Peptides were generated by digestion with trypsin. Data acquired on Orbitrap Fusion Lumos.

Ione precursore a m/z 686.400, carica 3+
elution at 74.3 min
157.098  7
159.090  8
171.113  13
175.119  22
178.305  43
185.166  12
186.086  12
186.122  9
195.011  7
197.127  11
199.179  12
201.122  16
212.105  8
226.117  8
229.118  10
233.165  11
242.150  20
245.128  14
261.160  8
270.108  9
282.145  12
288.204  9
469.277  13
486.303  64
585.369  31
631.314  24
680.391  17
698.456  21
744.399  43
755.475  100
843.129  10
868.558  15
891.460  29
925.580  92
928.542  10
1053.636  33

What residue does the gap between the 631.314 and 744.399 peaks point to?
The peaks are 113.085 apart, matching leucine or isoleucine (L/I) with residue mass 113.084.

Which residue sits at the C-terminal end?
Arginine, symbol R.

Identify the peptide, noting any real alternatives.
1. M(ox)AEGLLLFIQGLGLVPTLR (0.99)

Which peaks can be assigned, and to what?
175.119 y_1
288.204 y_2
486.303 y_4
585.369 y_5
698.456 y_6
755.475 y_7
868.558 y_8
925.580 y_9
1053.636 y_10
631.314 b_6
744.399 b_7
891.460 b_8
186.122 y_3-H2O++
469.277 y_4-NH3
680.391 p-H2O+++
171.113 GL internal
186.086 QG internal
197.127 VP internal
233.165 LF-CO internal
242.150 IQ internal
261.160 LF internal

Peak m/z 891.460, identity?
The peak at m/z 891.460 belongs to b_8, i.e. the first 8 residues (MAEGLLLF), charge 1+.